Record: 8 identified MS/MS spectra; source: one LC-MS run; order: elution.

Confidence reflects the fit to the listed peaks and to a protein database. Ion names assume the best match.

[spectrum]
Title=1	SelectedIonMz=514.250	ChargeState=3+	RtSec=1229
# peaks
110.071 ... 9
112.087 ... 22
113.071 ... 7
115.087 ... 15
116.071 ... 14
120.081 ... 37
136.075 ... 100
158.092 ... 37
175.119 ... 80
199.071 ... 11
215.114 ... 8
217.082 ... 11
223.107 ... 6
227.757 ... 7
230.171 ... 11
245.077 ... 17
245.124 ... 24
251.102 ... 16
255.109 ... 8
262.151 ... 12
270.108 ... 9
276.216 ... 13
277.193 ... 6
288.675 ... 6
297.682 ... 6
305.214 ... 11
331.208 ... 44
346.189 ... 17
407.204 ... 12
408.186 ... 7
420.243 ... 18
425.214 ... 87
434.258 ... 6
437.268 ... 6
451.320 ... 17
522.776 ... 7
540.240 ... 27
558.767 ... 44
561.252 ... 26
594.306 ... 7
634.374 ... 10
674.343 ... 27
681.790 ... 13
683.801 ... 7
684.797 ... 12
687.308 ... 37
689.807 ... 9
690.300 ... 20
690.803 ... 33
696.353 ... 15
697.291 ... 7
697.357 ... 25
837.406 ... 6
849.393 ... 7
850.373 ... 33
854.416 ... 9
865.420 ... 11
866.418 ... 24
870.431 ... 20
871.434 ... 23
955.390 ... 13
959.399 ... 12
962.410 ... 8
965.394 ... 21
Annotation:
  175.119 y1
  262.151 y2
  425.214 y3
  540.240 y4
  687.308 y5
  850.373 y6
  965.394 y7
  561.252 y8(2+)
  420.243 b1
  288.675 b2(2+)
  346.189 b3(2+)
  558.767 b6(2+)
  158.092 y1-NH3
  245.124 y2-NH3
  407.204 y3-H2O
  408.186 y3-NH3
  674.343 b3-NH3
  837.406 b4-NH3
  223.107 int(YS-CO)
  251.102 int(YS)
  112.087 immonium R-NH3
  120.081 immonium F
  136.075 immonium Y
  305.214 intact tag
Peptide: (tmtpro)-DRDYFDYSR (99%)
From protein: Pre-mRNA-splicing factor CWC22 homolog (CWC22, Q9HCG8) | Organism: Homo sapiens | Neutral mass: 1539.728 Da | Stretches of unproven order: none

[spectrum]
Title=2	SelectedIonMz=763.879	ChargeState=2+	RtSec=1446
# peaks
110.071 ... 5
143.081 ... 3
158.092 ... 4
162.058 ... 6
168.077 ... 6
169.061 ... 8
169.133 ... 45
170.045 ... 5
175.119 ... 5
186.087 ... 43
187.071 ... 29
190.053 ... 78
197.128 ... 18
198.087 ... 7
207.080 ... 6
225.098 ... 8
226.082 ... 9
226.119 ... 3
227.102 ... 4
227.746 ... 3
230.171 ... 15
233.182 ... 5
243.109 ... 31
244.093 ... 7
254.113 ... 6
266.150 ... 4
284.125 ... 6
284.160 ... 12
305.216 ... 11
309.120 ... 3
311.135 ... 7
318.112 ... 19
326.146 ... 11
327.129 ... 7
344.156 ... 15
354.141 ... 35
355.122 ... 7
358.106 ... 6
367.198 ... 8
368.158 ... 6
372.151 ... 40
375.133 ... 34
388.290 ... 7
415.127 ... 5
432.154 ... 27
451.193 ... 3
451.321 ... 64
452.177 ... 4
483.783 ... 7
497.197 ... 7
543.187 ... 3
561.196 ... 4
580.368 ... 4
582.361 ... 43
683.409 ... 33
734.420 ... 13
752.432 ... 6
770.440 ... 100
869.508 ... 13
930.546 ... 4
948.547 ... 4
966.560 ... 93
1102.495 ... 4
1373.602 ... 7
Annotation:
  451.321 y1
  582.361 y2
  683.409 y3
  770.440 y4
  869.508 y5
  966.560 y6
  483.783 y6(2+)
  190.053 b1
  318.112 b2
  375.133 b3
  432.154 b4
  561.196 b5
  752.432 y4-H2O
  948.547 y6-H2O
  254.113 b2-CH4SO
  311.135 b3-CH4SO
  358.106 b3-NH3
  368.158 b4-CH4SO
  415.127 b4-NH3
  497.197 b5-CH4SO
  543.187 b5-H2O
  162.058 a1
  158.092 int(QG-CO)
  169.061 int(GE-H2O)
  169.133 int(PV-CO)
  186.087 int(QG)
  187.071 int(GE)
  197.128 int(PV)
  226.082 int(GGE-H2O)
  227.102 int(EP)
  243.109 int(QGG)
  244.093 int(GGE)
  266.150 int(PVS-H2O)
  284.125 int(GEP)
  284.160 int(PVS)
  372.151 int(QGGE)
  305.216 intact tag
Peptide: (ac)-M(ox)QGGEPVSTMK(tmtpro) (99%)
From protein: Oxysterol-binding protein-related protein 11 (OSBPL11, Q9BXB4) | Organism: Homo sapiens | Neutral mass: 1525.743 Da | Stretches of unproven order: none

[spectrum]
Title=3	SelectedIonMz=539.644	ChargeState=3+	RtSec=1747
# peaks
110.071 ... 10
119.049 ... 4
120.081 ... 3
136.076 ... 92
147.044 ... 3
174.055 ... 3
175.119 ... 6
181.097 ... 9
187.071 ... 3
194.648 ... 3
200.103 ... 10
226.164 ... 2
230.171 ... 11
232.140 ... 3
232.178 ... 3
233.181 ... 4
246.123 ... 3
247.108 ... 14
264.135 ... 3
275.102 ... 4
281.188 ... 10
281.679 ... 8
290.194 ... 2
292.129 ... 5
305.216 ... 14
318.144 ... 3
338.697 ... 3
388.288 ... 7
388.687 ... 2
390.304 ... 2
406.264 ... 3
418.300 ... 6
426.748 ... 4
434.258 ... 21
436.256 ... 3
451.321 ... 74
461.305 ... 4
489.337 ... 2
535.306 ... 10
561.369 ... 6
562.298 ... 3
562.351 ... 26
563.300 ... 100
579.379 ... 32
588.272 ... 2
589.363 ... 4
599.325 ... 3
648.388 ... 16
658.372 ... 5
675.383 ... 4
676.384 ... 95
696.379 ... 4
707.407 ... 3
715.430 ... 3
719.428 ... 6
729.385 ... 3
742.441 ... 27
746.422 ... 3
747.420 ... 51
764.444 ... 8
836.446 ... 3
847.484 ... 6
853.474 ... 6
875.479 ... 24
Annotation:
  451.321 y1
  226.164 y1(2+)
  579.379 y2
  290.194 y2(2+)
  742.441 y3
  434.258 b1
  563.300 b2
  676.384 b3
  747.420 b4
  875.479 b5
  561.369 y2-H2O
  562.351 y2-NH3
  281.679 y2-NH3(2+)
  853.474 y4-NH3
  658.372 b3-H2O
  406.264 a1
  535.306 a2
  648.388 a3
  719.428 a4
  847.484 a5
  200.103 int(AQ)
  264.135 int(QY-CO)
  292.129 int(QY)
  136.076 immonium Y
  305.216 intact tag
Peptide: (tmtpro)-EELAQYQK(tmtpro) (99%)
From protein: Structural maintenance of chromosomes protein 3 (SMC3, Q9UQE7) | Organism: Homo sapiens | Neutral mass: 1615.910 Da | Stretches of unproven order: none

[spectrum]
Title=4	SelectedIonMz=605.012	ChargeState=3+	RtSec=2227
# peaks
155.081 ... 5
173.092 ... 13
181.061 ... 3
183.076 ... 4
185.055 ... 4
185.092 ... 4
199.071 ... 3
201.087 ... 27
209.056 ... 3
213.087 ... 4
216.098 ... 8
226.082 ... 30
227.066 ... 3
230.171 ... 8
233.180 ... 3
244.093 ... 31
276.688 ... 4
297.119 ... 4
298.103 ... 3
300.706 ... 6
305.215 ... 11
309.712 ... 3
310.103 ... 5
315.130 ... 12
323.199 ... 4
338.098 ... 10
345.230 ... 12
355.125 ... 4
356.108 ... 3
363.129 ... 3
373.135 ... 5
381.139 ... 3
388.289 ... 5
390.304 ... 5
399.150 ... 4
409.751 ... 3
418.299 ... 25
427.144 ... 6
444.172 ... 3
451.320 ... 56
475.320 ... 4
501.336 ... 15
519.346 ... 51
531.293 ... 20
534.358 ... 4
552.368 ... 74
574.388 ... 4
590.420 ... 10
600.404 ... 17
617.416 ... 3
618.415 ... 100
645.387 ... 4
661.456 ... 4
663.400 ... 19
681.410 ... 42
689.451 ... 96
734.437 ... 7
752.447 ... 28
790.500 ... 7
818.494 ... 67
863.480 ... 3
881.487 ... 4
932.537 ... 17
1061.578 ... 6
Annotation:
  451.320 y1
  552.368 y2
  276.688 y2(2+)
  681.410 y3
  752.447 y4
  881.487 y5
  418.299 b1
  519.346 b2
  618.415 b3
  689.451 b4
  818.494 b5
  932.537 b6
  1061.578 b7
  534.358 y2-H2O
  663.400 y3-H2O
  734.437 y4-H2O
  863.480 y5-H2O
  501.336 b2-H2O
  600.404 b3-H2O
  390.304 a1
  590.420 a3
  661.456 a4
  790.500 a5
  173.092 int(AE-CO)
  183.076 int(AE-H2O)
  201.087 int(AE)
  216.098 int(EN-CO)
  226.082 int(EN-H2O)
  244.093 int(EN)
  297.119 int(AEN-H2O)
  315.130 int(AEN)
  355.125 int(ENE-H2O)
  373.135 int(ENE)
  444.172 int(AENE)
  305.215 intact tag
Peptide: (tmtpro)-LTVAENEAETK(tmtpro) (99%)
From protein: Bifunctional glutamate/proline--tRNA ligase (EPRS1, P07814) | Organism: Homo sapiens | Neutral mass: 1812.014 Da | Stretches of unproven order: none

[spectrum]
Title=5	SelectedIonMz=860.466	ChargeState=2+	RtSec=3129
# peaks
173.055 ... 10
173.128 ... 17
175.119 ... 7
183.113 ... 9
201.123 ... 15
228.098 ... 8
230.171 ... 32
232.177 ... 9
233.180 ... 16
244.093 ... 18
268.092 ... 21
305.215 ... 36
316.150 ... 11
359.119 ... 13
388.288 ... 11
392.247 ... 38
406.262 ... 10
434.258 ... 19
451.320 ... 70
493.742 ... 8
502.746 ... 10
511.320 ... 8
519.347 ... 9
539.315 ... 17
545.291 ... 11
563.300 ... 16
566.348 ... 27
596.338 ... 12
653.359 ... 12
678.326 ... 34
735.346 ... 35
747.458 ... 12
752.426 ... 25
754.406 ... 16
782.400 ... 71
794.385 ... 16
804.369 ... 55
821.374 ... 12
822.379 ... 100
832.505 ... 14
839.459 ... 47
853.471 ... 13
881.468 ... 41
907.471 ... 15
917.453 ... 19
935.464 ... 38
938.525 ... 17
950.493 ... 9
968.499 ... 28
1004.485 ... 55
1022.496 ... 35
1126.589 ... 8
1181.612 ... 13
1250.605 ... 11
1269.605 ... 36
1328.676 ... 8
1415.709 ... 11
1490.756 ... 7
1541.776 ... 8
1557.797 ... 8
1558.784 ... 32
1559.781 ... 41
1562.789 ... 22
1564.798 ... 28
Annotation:
  451.320 y1
  566.348 y2
  752.426 y3
  839.459 y4
  938.525 y5
  1181.612 y8
  1328.676 y9
  392.247 b1
  539.315 b2
  596.338 b3
  653.359 b4
  782.400 b5
  881.468 b6
  968.499 b7
  1269.605 b9
  950.493 b7-H2O
  511.320 a2
  754.406 a5
  853.471 a6
  244.093 int(GGE)
  316.150 int(EVS)
  305.215 intact tag
Peptide: (tmtpro)-SFGGEVSWDK(tmtpro) (99%)
From protein: Pescadillo homolog (PES1, O00541) | Organism: Homo sapiens | Neutral mass: 1718.917 Da | Stretches of unproven order: none

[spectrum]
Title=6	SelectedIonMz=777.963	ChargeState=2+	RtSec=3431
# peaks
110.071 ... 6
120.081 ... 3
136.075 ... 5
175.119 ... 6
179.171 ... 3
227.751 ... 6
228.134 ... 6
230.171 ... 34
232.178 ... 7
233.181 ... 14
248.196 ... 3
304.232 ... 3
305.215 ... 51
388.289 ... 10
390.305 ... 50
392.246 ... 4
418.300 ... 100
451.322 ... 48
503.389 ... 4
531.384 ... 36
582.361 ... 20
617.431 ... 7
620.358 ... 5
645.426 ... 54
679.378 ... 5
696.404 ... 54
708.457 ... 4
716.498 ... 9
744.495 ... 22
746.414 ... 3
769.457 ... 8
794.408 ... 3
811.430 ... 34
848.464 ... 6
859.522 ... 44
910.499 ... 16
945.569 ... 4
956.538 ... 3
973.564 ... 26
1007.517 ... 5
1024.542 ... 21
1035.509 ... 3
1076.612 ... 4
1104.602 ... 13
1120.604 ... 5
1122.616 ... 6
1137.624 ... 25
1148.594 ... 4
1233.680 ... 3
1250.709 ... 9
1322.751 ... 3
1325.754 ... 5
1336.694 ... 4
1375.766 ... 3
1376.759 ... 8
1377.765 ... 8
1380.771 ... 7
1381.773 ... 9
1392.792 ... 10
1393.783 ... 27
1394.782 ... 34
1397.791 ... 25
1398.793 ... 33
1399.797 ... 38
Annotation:
  451.322 y1
  582.361 y2
  696.404 y3
  811.430 y4
  910.499 y5
  1024.542 y6
  1137.624 y7
  418.300 b1
  531.384 b2
  645.426 b3
  744.495 b4
  859.522 b5
  973.564 b6
  1104.602 b7
  679.378 y3-NH3
  794.408 y4-NH3
  1007.517 y6-NH3
  1120.604 y7-NH3
  956.538 b6-NH3
  390.305 a1
  503.389 a2
  617.431 a3
  716.498 a4
  945.569 a6
  1076.612 a7
  769.457 p-NH3(2+)
  228.134 int(LN)
  305.215 intact tag
Peptide: (tmtpro)-ILNVDNMK(tmtpro) (99%)
From protein: TBC1 domain family member 15 (TBC1D15, Q8TC07) | Organism: Homo sapiens | Neutral mass: 1553.911 Da | Stretches of unproven order: none

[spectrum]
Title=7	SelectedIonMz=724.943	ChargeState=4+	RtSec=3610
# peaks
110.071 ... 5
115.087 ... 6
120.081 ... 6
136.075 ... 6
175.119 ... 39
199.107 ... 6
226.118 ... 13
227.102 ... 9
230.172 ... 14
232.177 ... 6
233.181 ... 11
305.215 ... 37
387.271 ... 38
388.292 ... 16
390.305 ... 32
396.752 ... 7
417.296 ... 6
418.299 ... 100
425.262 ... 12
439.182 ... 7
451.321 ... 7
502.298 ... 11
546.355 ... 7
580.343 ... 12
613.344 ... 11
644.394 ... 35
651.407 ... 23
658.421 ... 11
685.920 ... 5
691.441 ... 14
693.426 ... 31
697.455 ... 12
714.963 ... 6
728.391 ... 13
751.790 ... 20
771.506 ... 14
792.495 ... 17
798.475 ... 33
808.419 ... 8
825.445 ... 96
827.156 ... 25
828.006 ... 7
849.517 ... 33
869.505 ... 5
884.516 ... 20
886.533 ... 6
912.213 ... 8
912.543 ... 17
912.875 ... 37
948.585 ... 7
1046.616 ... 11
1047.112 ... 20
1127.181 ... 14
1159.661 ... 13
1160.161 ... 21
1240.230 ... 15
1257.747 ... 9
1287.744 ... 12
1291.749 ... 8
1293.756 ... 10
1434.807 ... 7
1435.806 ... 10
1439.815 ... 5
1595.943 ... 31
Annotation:
  175.119 y1
  387.271 y3
  502.298 y4
  728.391 y6
  825.445 y7
  1257.747 y8
  685.920 y9(2+)
  1595.943 y11
  798.475 y11(2+)
  1127.181 y14(2+)
  751.790 y14(3+)
  1240.230 y16(2+)
  827.156 y16(3+)
  418.299 b1
  644.394 b3
  869.505 b5
  651.407 b6(2+)
  691.441 b10(3+)
  808.419 y7-NH3
  390.305 a1
  199.107 int(PE-CO)
  226.118 int(PQ)
  227.102 int(PE)
  439.182 int(PPED)
  658.421 int(PQK(tmtpro))
  771.506 int(K(tmtpro)PQL)
  884.516 int(PEPQK(tmtpro))
  305.215 intact tag
Peptide: (tmtpro)-IPEPQK(tmtpro)PQLK(tmtpro)PPEDIVR (99%)
From protein: Tight junction protein 1 (TJP1, Q07157) | Organism: Homo sapiens | Neutral mass: 2895.743 Da | Stretches of unproven order: P2-E3, P4-Q5, P7-Q8, P12-E13, I15-V16

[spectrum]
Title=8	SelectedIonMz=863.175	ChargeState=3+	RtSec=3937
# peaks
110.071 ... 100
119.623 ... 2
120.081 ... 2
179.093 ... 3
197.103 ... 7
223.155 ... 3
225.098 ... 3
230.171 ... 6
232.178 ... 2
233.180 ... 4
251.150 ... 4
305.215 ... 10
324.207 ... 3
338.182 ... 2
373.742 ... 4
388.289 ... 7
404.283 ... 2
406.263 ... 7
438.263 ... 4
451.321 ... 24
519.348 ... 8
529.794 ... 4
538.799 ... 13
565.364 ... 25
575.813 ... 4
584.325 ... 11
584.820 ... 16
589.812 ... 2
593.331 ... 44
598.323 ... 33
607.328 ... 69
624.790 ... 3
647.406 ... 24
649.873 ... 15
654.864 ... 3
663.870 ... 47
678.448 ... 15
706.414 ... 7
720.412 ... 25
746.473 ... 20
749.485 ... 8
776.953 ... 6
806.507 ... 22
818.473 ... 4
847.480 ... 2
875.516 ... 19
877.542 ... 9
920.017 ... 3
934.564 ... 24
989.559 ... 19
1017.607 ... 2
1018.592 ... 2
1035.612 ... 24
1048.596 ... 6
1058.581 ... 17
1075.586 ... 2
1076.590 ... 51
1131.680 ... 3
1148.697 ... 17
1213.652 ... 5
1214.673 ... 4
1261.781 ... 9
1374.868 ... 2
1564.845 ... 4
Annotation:
  451.321 y1
  565.364 y2
  678.448 y3
  749.485 y4
  806.507 y5
  877.542 y6
  934.564 y7
  1035.612 y8
  1148.697 y9
  1261.781 y10
  1374.868 y11
  406.263 b1
  519.348 b2
  647.406 b3
  746.473 b4
  875.516 b5
  989.559 b6
  1076.590 b7
  1213.652 b8
  607.328 b8(2+)
  663.870 b9(2+)
  720.412 b10(2+)
  776.953 b11(2+)
  920.017 b15(2+)
  1017.607 y8-H2O
  1018.592 y8-NH3
  1131.680 y9-NH3
  1058.581 b7-H2O
  598.323 b8-H2O(2+)
  654.864 b9-H2O(2+)
  818.473 b12-H2O(2+)
  847.480 b13-NH3(2+)
  1048.596 a7
  197.103 int(SH-CO)
  223.155 int(HL-CO)
  225.098 int(SH)
  251.150 int(HL)
  338.182 int(SHL)
  110.071 immonium H
  305.215 intact tag
Peptide: (tmtpro)-TIQVENSHLILTGAGALNK(tmtpro) (99%)
From protein: Acetyl-CoA carboxylase 1 (ACACA, Q13085) | Organism: Homo sapiens | Neutral mass: 2586.503 Da | Stretches of unproven order: none

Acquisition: The analysed material came from Homo sapiens. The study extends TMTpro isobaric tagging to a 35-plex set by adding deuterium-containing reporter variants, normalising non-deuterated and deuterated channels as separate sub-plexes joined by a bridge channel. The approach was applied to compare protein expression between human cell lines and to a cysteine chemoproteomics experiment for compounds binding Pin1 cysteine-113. Experimental condition: material: cells. Digestion: trypsin. The technique used to fragment the peptides was HCD.